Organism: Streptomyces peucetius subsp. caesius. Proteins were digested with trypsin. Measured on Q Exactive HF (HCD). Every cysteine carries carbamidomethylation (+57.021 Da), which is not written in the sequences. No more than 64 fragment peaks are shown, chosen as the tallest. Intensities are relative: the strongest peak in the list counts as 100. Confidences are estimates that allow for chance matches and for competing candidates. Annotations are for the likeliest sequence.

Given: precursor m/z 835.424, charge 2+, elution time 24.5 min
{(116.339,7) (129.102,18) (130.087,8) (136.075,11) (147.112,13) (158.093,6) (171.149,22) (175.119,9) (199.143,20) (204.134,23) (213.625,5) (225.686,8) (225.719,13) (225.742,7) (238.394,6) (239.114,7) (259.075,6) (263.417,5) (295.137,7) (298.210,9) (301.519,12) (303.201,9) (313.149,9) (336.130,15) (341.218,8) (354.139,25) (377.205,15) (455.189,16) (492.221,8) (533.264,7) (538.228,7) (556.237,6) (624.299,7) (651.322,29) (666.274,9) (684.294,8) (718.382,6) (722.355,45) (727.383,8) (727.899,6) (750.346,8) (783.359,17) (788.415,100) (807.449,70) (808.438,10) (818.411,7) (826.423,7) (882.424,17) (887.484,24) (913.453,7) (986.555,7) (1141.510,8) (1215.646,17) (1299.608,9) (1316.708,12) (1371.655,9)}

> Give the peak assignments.
147.112: y1 +K, 377.205: y3 +TE, 788.415: y8, 887.484: y9 +V, 986.555: y10 +V, 1215.646: y12 +TQ, 1316.708: y13 +T, 727.383: y14(2+) +H, 354.139: b3 +SEH, 455.189: b4 +T, 556.237: b5 +T, 684.294: b6 +Q, 783.359: b7 +V, 882.424: b8 +V, 129.102: y1-18, 130.087: y1-17, 718.382: y14-18(2+), 336.130: b3-18, 538.228: b5-18, 666.274: b6-18, 826.423: p-18(2+), 171.149: int(VV-28), 199.143: int(VV), 239.114: int(HT), 313.149: int(PGGT)

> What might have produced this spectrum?
SEHTTQVVPGGTVTEK
Chance of being right: 99%

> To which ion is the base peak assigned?
The annotation at m/z 788.415 is y8, which stands for the last 8 residues (PGGTVTEK), charge 1+.

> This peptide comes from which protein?
Histidinol dehydrogenase (hisD, A0ABY6IKK9), residues 109 to 124.

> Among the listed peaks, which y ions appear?
y1, y3, y8, y9, y10, y12, y13 and y14.